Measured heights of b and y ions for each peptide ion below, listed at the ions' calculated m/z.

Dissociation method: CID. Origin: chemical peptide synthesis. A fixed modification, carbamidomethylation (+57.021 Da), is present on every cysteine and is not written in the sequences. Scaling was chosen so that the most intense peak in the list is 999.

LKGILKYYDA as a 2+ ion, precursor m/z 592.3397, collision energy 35
205.082 : 30 [y2]
242.186 : 150 [b2]
263.192 : 10 [b5(2+)]
299.208 : 80 [b3]
327.239 : 160 [b6(2+)]
368.145 : 30 [y3]
386.697 : 20 [y6(2+)]
412.292 : 110 [b4]
490.302 : 100 [b8(2+)]
525.376 : 200 [b5]
531.209 : 70 [y4]
535.798 : 400 [y9(2+)]
547.816 : 659 [b9(2+)]
653.471 : 100 [b6]
659.304 : 150 [y5]
772.388 : 420 [y6]
816.534 : 80 [b7]
885.472 : 70 [y7]
942.493 : 999 [y8]
979.598 : 140 [b8]
1070.588 : 20 [y9]

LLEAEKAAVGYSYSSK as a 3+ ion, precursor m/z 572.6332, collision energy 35
227.175 : 90 [b2]
321.177 : 10 [y3]
356.218 : 20 [b3]
367.671 : 30 [y6(2+)]
396.182 : 20 [y7(2+)]
413.737 : 20 [b8(2+)]
427.255 : 30 [b4]
445.716 : 50 [y8(2+)]
463.271 : 50 [b9(2+)]
481.235 : 30 [y9(2+)]
484.240 : 40 [y4]
491.782 : 50 [b10(2+)]
556.298 : 60 [b5]
616.830 : 20 [b12(2+)]
645.322 : 40 [y12(2+)]
680.841 : 140 [y13(2+)]
734.336 : 70 [y6]
745.362 : 999 [y14(2+)]
755.430 : 20 [b7]
791.357 : 170 [y7]
801.904 : 70 [y15(2+)]
826.467 : 60 [b8]
890.425 : 20 [y8]
925.535 : 40 [b9]
982.557 : 20 [b10]

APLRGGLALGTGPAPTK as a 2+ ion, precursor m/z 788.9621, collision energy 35
248.160 : 30 [y2]
345.213 : 403 [y3]
416.250 : 45 [y4]
438.282 : 75 [b4]
495.304 : 30 [b5]
504.303 : 15 [b11(2+)]
513.303 : 104 [y5]
532.814 : 45 [b12(2+)]
552.325 : 45 [b6]
570.325 : 239 [y6]
581.341 : 30 [b13(2+)]
616.859 : 75 [b14(2+)]
648.375 : 104 [y14(2+)]
665.409 : 149 [b7]
671.372 : 104 [y7]
704.917 : 45 [y15(2+)]
715.909 : 60 [b16(2+)]
728.394 : 343 [y8]
736.446 : 194 [b8]
753.444 : 119 [y16(2+)]
841.478 : 164 [y9]
849.531 : 343 [b9]
906.552 : 149 [b10]
912.515 : 134 [y10]
1007.600 : 239 [b11]
1025.599 : 15 [y11]
1064.621 : 328 [b12]
1082.620 : 45 [y12]
1139.642 : 209 [y13]
1161.674 : 45 [b13]
1232.711 : 999 [b14]
1295.743 : 15 [y14]
1408.827 : 15 [y15]
1430.811 : 89 [b16]